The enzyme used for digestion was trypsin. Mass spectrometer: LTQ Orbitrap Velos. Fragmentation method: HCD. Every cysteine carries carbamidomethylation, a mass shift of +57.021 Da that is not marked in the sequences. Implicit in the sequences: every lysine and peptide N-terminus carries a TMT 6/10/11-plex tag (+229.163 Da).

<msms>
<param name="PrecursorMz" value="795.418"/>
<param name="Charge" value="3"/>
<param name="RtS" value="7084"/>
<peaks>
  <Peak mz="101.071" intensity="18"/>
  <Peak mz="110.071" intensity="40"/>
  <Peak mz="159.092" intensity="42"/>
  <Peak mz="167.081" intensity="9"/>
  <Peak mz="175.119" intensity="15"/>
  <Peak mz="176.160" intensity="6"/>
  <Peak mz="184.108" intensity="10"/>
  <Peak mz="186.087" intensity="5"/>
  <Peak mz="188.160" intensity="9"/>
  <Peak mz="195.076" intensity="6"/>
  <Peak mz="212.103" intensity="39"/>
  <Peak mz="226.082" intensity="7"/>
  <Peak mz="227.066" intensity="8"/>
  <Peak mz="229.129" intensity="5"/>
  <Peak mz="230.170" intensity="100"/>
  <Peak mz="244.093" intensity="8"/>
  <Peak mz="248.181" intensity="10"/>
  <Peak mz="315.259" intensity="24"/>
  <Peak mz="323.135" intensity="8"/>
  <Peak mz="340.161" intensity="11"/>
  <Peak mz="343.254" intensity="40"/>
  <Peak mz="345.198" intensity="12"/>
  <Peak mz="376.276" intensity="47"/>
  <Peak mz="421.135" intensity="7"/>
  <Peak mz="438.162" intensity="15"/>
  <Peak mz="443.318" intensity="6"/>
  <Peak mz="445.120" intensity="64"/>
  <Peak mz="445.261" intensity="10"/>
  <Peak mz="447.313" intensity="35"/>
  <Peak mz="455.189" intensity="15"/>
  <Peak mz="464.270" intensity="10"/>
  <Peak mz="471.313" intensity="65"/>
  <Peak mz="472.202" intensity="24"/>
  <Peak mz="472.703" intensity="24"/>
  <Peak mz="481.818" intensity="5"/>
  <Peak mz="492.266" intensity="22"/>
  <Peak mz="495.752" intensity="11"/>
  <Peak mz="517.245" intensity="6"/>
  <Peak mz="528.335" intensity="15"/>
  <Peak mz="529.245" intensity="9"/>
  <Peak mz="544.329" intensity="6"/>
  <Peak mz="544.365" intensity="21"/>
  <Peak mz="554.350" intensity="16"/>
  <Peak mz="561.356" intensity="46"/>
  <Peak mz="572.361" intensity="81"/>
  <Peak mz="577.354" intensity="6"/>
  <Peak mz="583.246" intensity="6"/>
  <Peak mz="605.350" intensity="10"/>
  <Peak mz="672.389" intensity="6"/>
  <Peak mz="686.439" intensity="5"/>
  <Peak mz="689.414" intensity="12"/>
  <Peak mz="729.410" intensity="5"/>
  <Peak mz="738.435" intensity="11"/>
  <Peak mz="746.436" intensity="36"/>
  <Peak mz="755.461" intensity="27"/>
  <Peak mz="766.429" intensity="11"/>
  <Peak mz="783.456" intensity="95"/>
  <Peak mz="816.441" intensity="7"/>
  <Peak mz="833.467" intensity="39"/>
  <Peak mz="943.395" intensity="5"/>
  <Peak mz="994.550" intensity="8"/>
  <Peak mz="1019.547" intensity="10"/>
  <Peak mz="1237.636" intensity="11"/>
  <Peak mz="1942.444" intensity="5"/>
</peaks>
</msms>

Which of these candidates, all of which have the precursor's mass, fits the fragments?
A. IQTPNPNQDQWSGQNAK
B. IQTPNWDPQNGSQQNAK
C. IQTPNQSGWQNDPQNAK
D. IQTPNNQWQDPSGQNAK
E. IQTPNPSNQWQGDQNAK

Answer: A

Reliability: secure, 99%
Peak identities:
101.071 Q immonium
159.092 W immonium
184.108 internal PN-CO
186.087 internal GQ
212.103 internal PN
230.170 whole tag
244.093 internal QD
315.259 a1
340.161 internal PNQ
343.254 b1
376.276 y1
443.318 a2
447.313 y2
455.189 internal PNQD
471.313 b2
544.329 y3-NH3
544.365 a3
554.350 b3-H2O
561.356 y3
572.361 b3
583.246 internal PNQDQ
672.389 y4-NH3
689.414 y4
729.410 y5-NH3
746.436 y5
755.461 a5
766.429 b5-NH3
783.456 b5
816.441 y6-NH3
833.467 y6
994.550 b7
1019.547 y7
1237.636 b9